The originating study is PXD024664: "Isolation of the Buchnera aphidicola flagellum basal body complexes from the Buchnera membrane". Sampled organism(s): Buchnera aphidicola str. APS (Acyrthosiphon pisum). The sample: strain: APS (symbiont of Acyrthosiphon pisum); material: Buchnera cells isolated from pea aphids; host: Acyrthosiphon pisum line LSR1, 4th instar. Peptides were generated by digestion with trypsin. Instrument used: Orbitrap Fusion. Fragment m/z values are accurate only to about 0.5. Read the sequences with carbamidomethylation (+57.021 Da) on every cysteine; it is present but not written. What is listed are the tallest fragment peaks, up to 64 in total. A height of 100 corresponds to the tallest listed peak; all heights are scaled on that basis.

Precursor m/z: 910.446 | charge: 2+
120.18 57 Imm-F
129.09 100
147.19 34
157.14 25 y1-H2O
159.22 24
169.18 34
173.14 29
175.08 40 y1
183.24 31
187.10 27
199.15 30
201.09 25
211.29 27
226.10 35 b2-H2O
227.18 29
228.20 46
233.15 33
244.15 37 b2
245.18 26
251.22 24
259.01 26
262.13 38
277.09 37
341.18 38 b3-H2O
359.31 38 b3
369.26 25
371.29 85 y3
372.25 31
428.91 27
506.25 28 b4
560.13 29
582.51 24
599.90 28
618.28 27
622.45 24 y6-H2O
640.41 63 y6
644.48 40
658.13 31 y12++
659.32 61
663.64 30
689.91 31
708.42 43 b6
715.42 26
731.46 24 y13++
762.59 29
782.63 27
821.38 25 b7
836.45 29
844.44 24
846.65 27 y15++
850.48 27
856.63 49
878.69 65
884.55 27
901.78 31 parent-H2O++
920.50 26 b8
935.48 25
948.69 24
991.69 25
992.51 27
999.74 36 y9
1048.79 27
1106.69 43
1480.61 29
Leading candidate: KDDFSDIVLM[Oxidation]PGDPVR (very strong)
Modifications: oxidation on M10
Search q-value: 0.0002
Observed mass: 1818.877 Da
Order not shown by the fragments: S5-D6, L9-M10, P11-D13, P14-V15